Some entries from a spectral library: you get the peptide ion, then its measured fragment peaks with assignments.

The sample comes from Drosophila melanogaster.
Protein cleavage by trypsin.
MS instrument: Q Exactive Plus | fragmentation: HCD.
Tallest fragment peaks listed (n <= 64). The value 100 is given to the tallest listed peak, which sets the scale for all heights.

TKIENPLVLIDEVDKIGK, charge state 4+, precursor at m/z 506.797
629.3735 : 100
742.4569 : 97
586.3199 : 96 b5
903.4780 : 87 y8
241.1913 : 75
269.1862 : 64
185.1649 : 62
614.8610 : 53 y11 2+
213.1596 : 52
565.3297 : 50 y10 2+
510.8134 : 46
569.2927 : 46 b5-NH3
199.1807 : 45
1016.5594 : 44 y9
530.3052 : 43
225.1962 : 42
342.1887 : 35 b6 2+
508.7847 : 25 y9 2+
560.3422 : 23 y5
204.1348 : 23 y2
788.4504 : 23 y7
227.1757 : 22
724.5051 : 22
683.3719 : 21 b6
796.4540 : 19 b7
700.3517 : 19
723.4868 : 19
147.1130 : 19 y1
452.2431 : 19 y8 2+
659.4083 : 18 y6
175.1191 : 16
290.1140 : 14
362.2474 : 13
498.3402 : 13
251.1755 : 12
445.3147 : 12 y4
183.1494 : 12
622.8710 : 12
885.4700 : 11 y8-H2O
382.2705 : 11
1020.6240 : 10
459.2650 : 10
419.9955 : 10
403.1983 : 10
215.1393 : 10
541.2986 : 10
298.1393 : 10
253.1911 : 10
261.1595 : 10
632.3787 : 9
293.6639 : 9 b5 2+
513.3511 : 9
702.3759 : 9
211.1439 : 9
333.6761 : 9 b6-NH3 2+
384.7351 : 9
456.2108 : 9
288.2028 : 8
895.5248 : 8 b8
243.1337 : 8
262.1190 : 8
631.8766 : 8
472.2765 : 8 b4
855.5471 : 7
Confidence: very high, 99%

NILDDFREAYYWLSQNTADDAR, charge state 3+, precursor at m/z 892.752
977.4280 : 100 y9
1400.6490 : 70 b11
200.1394 : 48 a2
762.3376 : 42 y7
246.1562 : 40 y2
1237.5847 : 37 b10
1090.5125 : 36 y10
1225.0564 : 32 y20 2+
228.1344 : 22 b2
1586.7286 : 22 b12
890.3961 : 21 y8
648.2945 : 19 y6
1074.5208 : 17 b9
1276.5916 : 15 y11
547.2473 : 15 y5
960.4028 : 15 y9-NH3
361.1830 : 14 y3
793.8677 : 12 b12 2+
873.3702 : 11 y8-NH3
1699.8124 : 11 b13
350.1501 : 10 YW internal
476.2099 : 10 y4
1053.4873 : 10 y17 2+
700.8276 : 9 b11 2+
1168.5149 : 9 y19 2+
1216.5480 : 8 y20-NH3 2+
959.4171 : 8 y9-H2O
216.0980 : 8 SQ internal
1372.6550 : 8 a11
745.3110 : 7 y7-NH3
619.2961 : 7 b10 2+
272.1757 : 7 WL-CO internal
341.2180 : 7 b3
1073.4911 : 6 y10-NH3
1359.6019 : 6
850.4089 : 5 b13 2+
1173.5193 : 5
1439.6522 : 5 y12
1216.0525 : 4 b20 2+
1111.0057 : 4 y18 2+
537.7646 : 4 b9 2+
1010.4554 : 4
322.1551 : 4 YW-CO internal
1558.7280 : 4 a12
1570.7518 : 4
630.2853 : 4 y6-H2O
1209.5905 : 4 a10
872.3845 : 4 y8-H2O
847.3943 : 4
1072.4984 : 4 y10-H2O
1160.0059 : 3 y19-NH3 2+
605.2992 : 3
1383.6272 : 3 b11-NH3
300.1704 : 3 WL internal
1786.8469 : 3 b14
744.3242 : 3 y7-H2O
480.7066 : 3 y9-NH3 2+
436.6960 : 3 y8-H2O 2+
942.3907 : 3
638.7995 : 3 y11 2+
1671.8088 : 3 a13
1003.4855 : 3 b8
779.8694 : 3
187.0865 : 2
Confidence: very high, 99%

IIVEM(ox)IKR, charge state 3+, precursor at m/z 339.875
86.0971 : 100 imm(L/I)
396.2258 : 24 y6 2+
72.0815 : 22 imm(V)
199.1805 : 17 a2
185.1650 : 12 IV-CO internal
364.2270 : 10 y6-CH4SO 2+
692.3766 : 9 y5
452.7682 : 9 y7 2+
129.1024 : 8
175.1191 : 8 y1
84.0814 : 7 imm(K-NH3)
201.1235 : 7 VE-CO internal
563.3344 : 6 y4
97.1701 : 5
346.6917 : 5 y5 2+
499.3352 : 5 y4-CH4SO
337.6866 : 5 y5-H2O 2+
120.0812 : 5
282.1705 : 5 y4 2+
229.1183 : 5 VE internal
359.0279 : 4
628.3773 : 4 y5-CH4SO
213.1599 : 4 IV internal
136.0757 : 4
420.7688 : 3 y7-CH4SO 2+
305.6875 : 3
227.1757 : 3 b2
416.2977 : 3 y3
314.6920 : 3 y5-CH4SO 2+
147.1128 : 3
303.2137 : 3 y2
130.0864 : 2
791.4466 : 2 y6
227.9714 : 2
74.0609 : 2
316.1866 : 2
83.0862 : 2
110.0717 : 2
102.0554 : 2 imm(E)
143.1180 : 2
660.3685 : 2
157.1337 : 2
237.0053 : 1
326.1712 : 1
223.9601 : 1
97.1017 : 1
346.2154 : 1
727.4467 : 1 y6-CH4SO
84.0450 : 1 imm(E-H2O)
489.2374 : 1 IVEM(ox) internal
415.7417 : 1
547.2845 : 1
171.1131 : 1
357.0644 : 1
128.1069 : 1
376.1539 : 1 VEM(ox) internal
188.9845 : 1
Confidence: very high, 99%

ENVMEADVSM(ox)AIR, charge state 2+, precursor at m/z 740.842
244.0931 : 100 b2
878.4410 : 77 y8
1007.4833 : 76 y9
1138.5229 : 71 y10
343.1615 : 62 b3
325.1508 : 57 b3-H2O
129.1025 : 44
175.1191 : 44 y1
807.4046 : 43 y7
297.1562 : 36
593.3087 : 34 y5
814.4434 : 33 y8-CH4SO
943.4840 : 31 y9-CH4SO
1074.5264 : 30 y10-CH4SO
226.0826 : 30 b2-H2O
641.8446 : 26
692.3776 : 26 y6
186.1241 : 24 NV-CO internal
136.0759 : 24
261.0904 : 23 ME internal
227.1393 : 22
110.0718 : 21
147.1130 : 18
380.1935 : 18
326.1715 : 18
743.4060 : 18 y7-CH4SO
925.4680 : 17
214.1190 : 16 NV internal
255.1342 : 16
183.1494 : 15
244.1659 : 14
120.0811 : 14
102.0555 : 13 a1
440.6491 : 13
201.1237 : 13
456.1913 : 13 b4-H2O
1237.5903 : 12 y11
931.4337 : 12
173.1287 : 12
381.1768 : 11
675.3466 : 11 y6-NH3
211.1440 : 10
104.0535 : 10 imm(M)
1079.5112 : 10
1072.5475 : 10
830.4274 : 10
628.3772 : 10 y6-CH4SO
782.4263 : 10
1224.6420 : 10
359.2395 : 9 y3
270.1452 : 9
325.1864 : 9
880.2889 : 9
185.1287 : 9 AI internal
173.0927 : 9
315.1659 : 9 a3
664.0141 : 9
930.9284 : 9
867.9496 : 9
529.3094 : 8 y5-CH4SO
775.4084 : 8
199.0717 : 8
1003.4943 : 8
980.9654 : 8
Confidence: very high, 99%

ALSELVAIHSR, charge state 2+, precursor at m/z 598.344
86.0971 : 100 imm(L/I)
129.1025 : 54
136.0759 : 45
583.3320 : 44 y5
84.0815 : 43
187.1444 : 39
682.3997 : 38 y6
157.1338 : 38 a2
147.1130 : 33
1011.5597 : 30 y9
173.1287 : 28
110.0718 : 27 imm(H)
185.1288 : 24 b2
175.1192 : 24 y1
570.6307 : 23
570.9646 : 22
506.2839 : 20 y9 2+
201.1236 : 20
120.0812 : 19
130.0865 : 17
795.4899 : 17 y7
84.0451 : 17 imm(E-H2O)
591.9633 : 15
215.1393 : 15
399.2104 : 14 y3
101.0715 : 14
726.8981 : 14
628.8403 : 13
512.2956 : 13 y4
102.0555 : 13 imm(E)
330.1662 : 12 LSE internal
592.2969 : 12
217.0823 : 12
128.1073 : 12
212.1033 : 12
588.2981 : 11
254.1498 : 11 b3-H2O
207.1130 : 11
789.8787 : 11
530.6226 : 11
758.9004 : 10
401.2022 : 10 b4
200.1398 : 9
197.1285 : 9
924.5297 : 9 y8
383.1920 : 9 b4-H2O
702.3573 : 9
195.0768 : 8
592.6326 : 8
398.2451 : 7 y7 2+
530.9574 : 7
259.0751 : 7
549.2991 : 7
795.9360 : 7
670.8599 : 7
514.2903 : 7 b5
549.9620 : 7
457.7630 : 6
549.6296 : 6
611.8083 : 6
562.8257 : 6 y10 2+
763.4309 : 6
214.1552 : 6
235.1079 : 6
Confidence: very high, 99%